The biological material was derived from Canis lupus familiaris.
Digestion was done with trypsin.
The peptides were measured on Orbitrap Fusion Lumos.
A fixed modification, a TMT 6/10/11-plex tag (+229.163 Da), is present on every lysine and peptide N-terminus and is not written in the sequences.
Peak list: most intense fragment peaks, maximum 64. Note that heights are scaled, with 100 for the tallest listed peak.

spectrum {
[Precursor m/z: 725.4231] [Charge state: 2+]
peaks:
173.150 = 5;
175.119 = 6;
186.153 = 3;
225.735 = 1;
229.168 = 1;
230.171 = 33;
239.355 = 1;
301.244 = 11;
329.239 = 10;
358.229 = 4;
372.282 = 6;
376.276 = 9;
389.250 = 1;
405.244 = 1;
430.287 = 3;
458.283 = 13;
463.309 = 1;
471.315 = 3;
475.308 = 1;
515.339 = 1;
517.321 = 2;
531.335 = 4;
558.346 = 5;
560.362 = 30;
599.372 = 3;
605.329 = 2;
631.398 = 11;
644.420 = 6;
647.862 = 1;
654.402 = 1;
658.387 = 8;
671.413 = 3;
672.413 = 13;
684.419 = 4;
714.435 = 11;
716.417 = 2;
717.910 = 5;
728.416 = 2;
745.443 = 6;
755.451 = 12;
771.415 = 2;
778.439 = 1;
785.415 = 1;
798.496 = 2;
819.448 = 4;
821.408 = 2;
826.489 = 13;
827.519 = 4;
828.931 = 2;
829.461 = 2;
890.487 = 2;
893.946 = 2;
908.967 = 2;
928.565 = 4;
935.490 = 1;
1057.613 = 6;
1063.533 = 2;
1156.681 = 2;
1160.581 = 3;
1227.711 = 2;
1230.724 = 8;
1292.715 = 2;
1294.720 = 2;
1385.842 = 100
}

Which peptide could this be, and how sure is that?
VETLM[+15.9949]APSK
Certainty: very strong

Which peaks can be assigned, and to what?
- 230.171: intact tag
- 301.244: a1
- 329.239: b1
- 376.276: y1
- 430.287: a2
- 458.283: b2
- 463.309: y2
- 531.335: a3
- 560.362: y3
- 631.398: y4
- 644.420: a4
- 654.402: b4-H2O
- 672.413: b4
- 714.435: y5-CH4SO
- 716.417: precursor-H2O^2
- 755.451: b5-CH4SO
- 778.439: y5
- 819.448: b5
- 826.489: b6-CH4SO
- 827.519: y6-CH4SO
- 890.487: b6
- 928.565: y7-CH4SO
- 1057.613: y8-CH4SO